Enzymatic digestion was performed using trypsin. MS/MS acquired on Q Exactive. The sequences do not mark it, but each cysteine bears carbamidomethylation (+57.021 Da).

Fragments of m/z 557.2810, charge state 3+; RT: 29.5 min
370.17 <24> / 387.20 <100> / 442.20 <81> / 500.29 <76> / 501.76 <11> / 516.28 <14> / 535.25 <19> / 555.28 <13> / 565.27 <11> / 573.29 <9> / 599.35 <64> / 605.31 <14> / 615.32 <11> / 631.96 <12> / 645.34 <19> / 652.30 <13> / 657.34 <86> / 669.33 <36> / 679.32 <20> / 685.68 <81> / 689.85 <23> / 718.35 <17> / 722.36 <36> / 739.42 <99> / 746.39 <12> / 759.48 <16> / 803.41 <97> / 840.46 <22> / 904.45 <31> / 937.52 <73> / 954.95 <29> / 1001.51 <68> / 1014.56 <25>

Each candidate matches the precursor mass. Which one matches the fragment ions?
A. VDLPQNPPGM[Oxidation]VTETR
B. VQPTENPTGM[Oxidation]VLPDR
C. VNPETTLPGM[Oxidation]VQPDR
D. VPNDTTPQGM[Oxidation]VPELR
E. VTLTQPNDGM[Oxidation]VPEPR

B: VQPTENPTGM[Oxidation]VLPDR. Totals of matched b and y ions: 0 for A, 9 for B, 1 for C, 0 for D and 0 for E.

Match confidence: confident, 99%
Fragment matches: 370.17 (y3-17), 387.20 (y3), 442.20 (internal-PTEN), 500.29 (y4), 555.28 (b5), 599.35 (y5), 615.32 (internal-PTGM[Oxidation]VL), 652.30 (b6-17), 669.33 (b6), 746.39 (y6), 803.41 (y7), 840.46 (y8-64), 904.45 (y8), 937.52 (y9-64), 1001.51 (y9)